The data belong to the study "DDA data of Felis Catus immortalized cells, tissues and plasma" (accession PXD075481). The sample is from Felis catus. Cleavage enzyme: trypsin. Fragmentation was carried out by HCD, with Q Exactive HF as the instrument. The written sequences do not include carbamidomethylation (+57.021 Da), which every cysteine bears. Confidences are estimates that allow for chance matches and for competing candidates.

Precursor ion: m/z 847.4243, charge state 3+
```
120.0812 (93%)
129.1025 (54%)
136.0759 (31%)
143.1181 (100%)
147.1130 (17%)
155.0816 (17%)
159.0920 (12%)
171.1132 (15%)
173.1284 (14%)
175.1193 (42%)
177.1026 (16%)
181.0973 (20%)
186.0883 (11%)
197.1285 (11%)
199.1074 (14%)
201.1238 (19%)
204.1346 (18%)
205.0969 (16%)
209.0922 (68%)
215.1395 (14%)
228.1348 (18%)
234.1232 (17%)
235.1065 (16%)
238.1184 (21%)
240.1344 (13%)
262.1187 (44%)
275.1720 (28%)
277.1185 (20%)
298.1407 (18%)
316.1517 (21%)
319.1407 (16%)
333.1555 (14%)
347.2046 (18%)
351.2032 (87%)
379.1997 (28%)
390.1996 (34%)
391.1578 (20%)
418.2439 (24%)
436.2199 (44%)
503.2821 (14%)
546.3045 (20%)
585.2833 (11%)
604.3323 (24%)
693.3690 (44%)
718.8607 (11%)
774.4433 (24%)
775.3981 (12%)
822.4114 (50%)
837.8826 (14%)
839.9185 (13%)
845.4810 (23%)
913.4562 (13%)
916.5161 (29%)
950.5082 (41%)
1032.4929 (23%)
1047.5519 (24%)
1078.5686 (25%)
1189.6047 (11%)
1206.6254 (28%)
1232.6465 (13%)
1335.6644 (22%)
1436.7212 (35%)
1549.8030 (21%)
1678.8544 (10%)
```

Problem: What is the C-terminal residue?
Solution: Arginine, symbol R.

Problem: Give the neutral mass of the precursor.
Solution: Using (m/z − 1.00728) × 3, the mass is 2539.251 Da.

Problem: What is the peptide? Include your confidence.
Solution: EPGLGFNFELTEQQKEFQATAR
Estimated probability: 99%

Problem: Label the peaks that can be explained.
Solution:
143.1181	GL-CO internal
120.0812	imm(F)
209.0922	b(2)-H2O
822.4114	y(7)
693.3690	y(6)
262.1187	FN internal
436.2199	b(5)-H2O
175.1193	y(1)
950.5082	y(8)
1436.7212	y(12)
1206.6254	y(10)
379.1997	b(4)-H2O
1078.5686	y(9)
418.2439	y(4)
1335.6644	y(11)
1549.8030	y(13)
546.3045	y(5)
277.1185	FE internal
228.1348	GLG internal
347.2046	y(3)
234.1232	FN-CO internal
155.0816	PG internal
319.1407	GFN internal
177.1026	GF-CO internal
205.0969	GF internal
171.1132	GL internal
215.1395	LT internal
199.1074	a(2)
839.9185	y(14)++
913.4562	y(15)++
775.3981	y(13)++
1189.6047	y(10)-NH3
718.8607	y(12)++
197.1285	LT-H2O internal
1678.8544	y(14)
Probable co-eluting peptide: ISDFGQMAAGLTIDAGK, 2+, precursor 847.93. Ions: y(1) 147.1130, b(2) 201.1238, y(2) 204.1346, y(3) 275.1720, b(3) 316.1517, y(4) 390.1996, y(5) 503.2821, y(6) 604.3323, y(10) 916.5161, y(11) 1047.5519